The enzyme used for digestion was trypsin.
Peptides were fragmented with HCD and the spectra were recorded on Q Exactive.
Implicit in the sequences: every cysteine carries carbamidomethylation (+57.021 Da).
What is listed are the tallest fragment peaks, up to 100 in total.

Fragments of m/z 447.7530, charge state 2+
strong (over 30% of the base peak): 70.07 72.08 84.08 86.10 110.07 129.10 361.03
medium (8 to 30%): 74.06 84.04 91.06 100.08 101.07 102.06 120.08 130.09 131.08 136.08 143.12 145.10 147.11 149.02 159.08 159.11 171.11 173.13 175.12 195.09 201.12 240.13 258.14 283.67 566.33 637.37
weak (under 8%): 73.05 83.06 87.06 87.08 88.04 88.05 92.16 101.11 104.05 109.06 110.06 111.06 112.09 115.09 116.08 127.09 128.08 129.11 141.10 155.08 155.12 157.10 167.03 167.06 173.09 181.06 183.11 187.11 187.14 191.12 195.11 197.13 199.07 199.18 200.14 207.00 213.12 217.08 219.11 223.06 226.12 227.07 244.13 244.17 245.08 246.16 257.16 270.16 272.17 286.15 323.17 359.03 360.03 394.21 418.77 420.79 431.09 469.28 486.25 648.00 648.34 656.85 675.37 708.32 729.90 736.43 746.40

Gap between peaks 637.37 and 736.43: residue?
The spacing of 99.06 matches valine (V), whose residue mass is 99.07.

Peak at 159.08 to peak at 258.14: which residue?
Subtraction gives 99.06, which matches the residue mass of valine (V) (99.07).

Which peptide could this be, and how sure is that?
SAVAPPGAPK
Match confidence: 99%

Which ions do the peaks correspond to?
  70.07 imm P
  72.08 imm V
  84.08 imm K-NH3
  101.11 imm K
  129.10 y1-H2O
  130.09 y1-NH3
  131.08 a2
  147.11 y1
  159.08 b2
  226.12 int(PGA)
  240.13 b3-H2O
  244.17 y2
  258.14 b3
  283.67 y6++
  323.17 int(APPG)
  469.28 y5
  566.33 y6
  637.37 y7
  736.43 y8

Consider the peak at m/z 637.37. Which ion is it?
m/z 637.37, ion y7, the last 7 residues (APPGAPK), charge 1+.

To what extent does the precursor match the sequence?
Error in ppm: -6.3 (calculated m/z 447.7558).